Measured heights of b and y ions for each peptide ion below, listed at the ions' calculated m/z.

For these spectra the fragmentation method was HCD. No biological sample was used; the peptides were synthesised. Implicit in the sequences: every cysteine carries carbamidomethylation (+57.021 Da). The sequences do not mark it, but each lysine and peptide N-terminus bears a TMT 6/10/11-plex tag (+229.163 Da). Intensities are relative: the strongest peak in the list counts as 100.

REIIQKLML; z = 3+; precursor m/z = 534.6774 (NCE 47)
132.102 29 y1
193.639 28 b1²⁺
258.161 67 b2²⁺
263.142 14 y2
314.703 24 b3²⁺
371.245 16 b4²⁺
386.271 39 b1
435.274 49 b5²⁺
487.817 9 y6²⁺
515.314 26 b2
544.359 100 y7²⁺
613.903 32 b6²⁺
628.398 22 b3
670.445 3 b7²⁺
733.484 8 y4
741.482 23 b4
861.543 6 y5
869.541 42 b5

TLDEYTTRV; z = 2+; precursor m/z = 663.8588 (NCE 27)
331.218 15 b1
375.235 4 y3
444.302 10 b2
559.329 100 b3
605.319 43 b8²⁺
639.346 27 y5
688.371 36 b4
768.389 64 y6
851.435 15 b5
883.416 7 y7
952.482 9 b6
996.500 8 y8
1053.530 5 b7

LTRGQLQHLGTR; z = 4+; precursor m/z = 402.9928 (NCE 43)
175.119 73 y1
276.167 8 y2
292.169 8 y5²⁺
300.705 12 b3²⁺
329.216 18 b4²⁺
333.188 100 y3
343.254 17 b1
393.245 63 b5²⁺
444.302 12 b2
446.272 71 y4
449.787 22 b6²⁺
513.817 31 b7²⁺
582.346 2 b8²⁺
657.424 14 b4
785.483 9 b5
898.567 7 b6
1026.626 3 b7

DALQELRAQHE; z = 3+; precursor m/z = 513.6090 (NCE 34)
148.060 19 y1
285.119 28 y2
345.197 12 b1
377.204 20 y6²⁺
416.234 33 b2
484.215 3 y4
505.754 2 y8²⁺
528.306 18 b7²⁺
529.318 27 b3
563.825 14 b8²⁺
597.815 2 y10²⁺
627.854 100 b9²⁺
640.316 3 y5
657.377 8 b4
696.383 10 b10²⁺
753.400 3 y6
786.419 9 b5
882.443 4 y7
899.504 1 b6
1010.501 2 y8

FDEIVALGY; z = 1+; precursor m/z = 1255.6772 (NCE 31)
377.239 6 b1
492.266 28 b2
621.308 72 b3
734.392 82 b4
833.461 88 b5
904.498 100 b6
1017.582 35 b7
1074.603 13 b8

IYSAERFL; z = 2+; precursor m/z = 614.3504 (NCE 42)
132.102 14 y1
279.170 37 y2
343.254 100 b1
435.271 60 y3
475.269 50 b6²⁺
506.318 62 b2
548.803 4 b7²⁺
564.314 10 y4
593.350 98 b3
635.351 12 y5
664.387 87 b4
722.383 25 y6
793.429 72 b5
885.446 75 y7

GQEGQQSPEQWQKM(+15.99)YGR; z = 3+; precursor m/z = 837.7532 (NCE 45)
175.119 49 y1
232.140 21 y2
287.192 48 b1
395.204 30 y3
415.250 84 b2
542.239 3 y4
544.293 100 b3
601.314 74 b4
729.373 95 b5
857.431 55 b6
944.464 43 b7
1027.556 3 y6
1041.516 3 b8
1170.559 14 b9
1298.617 10 b10
1484.697 3 b11
1612.755 2 b12

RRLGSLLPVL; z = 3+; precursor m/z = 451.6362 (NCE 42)
132.102 26 y1
231.170 2 y2
271.690 3 b2²⁺
328.223 2 y3
356.743 3 b4²⁺
400.259 39 b5²⁺
456.801 100 b6²⁺
513.343 55 b7²⁺
561.869 13 b8²⁺
799.510 3 b5
912.594 6 b6

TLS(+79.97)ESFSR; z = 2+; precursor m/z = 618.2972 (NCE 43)
175.119 100 y1
262.151 16 y2
331.218 52 b1
409.219 14 y3
444.302 18 b2
496.251 49 y4
625.294 10 y5

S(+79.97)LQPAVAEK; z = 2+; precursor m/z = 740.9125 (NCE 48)
376.276 100 y1
397.169 46 b1
505.318 46 y2
576.355 65 y3
638.311 10 b3
675.424 27 y4
746.461 16 y5
843.514 36 y6

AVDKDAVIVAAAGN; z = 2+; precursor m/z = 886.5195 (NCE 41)
133.061 5 y1
190.082 6 y2
261.119 3 y3
301.207 7 b1
400.276 4 b2
515.303 14 b3
579.350 100 b7²⁺
635.892 68 b8²⁺
685.426 32 b9²⁺
720.945 15 b10²⁺
756.464 4 b11²⁺
987.588 6 b5
1058.625 6 b6
1157.693 5 b7
1270.777 2 b8

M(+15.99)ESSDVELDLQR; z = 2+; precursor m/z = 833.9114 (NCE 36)
175.119 37 y1
303.178 5 y2
377.206 7 b1
416.262 100 y3
506.248 4 b2
531.289 7 y4
593.280 2 b3
644.373 21 y5
773.415 8 y6
795.339 15 b5
872.484 47 y7
894.408 6 b6
987.511 7 y8
1023.450 9 b7
1074.543 10 y9
1136.534 1 b8
1161.575 18 y10
1251.561 10 b9
1290.617 15 y11
1492.704 1 b11

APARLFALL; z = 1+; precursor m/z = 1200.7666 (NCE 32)
301.207 100 b1
398.260 8 b2
469.297 21 b3
625.398 84 b4
732.477 20 y6
738.482 29 b5
885.551 14 b6
900.567 61 y8
956.588 38 b7
1069.672 75 b8

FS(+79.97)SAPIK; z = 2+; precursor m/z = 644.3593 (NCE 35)
376.276 100 y1
377.239 76 b1
489.360 10 y2
544.237 18 b2
631.269 10 b3
657.450 44 y4
702.306 35 b4
744.482 75 y5
911.480 5 y6
912.443 10 b6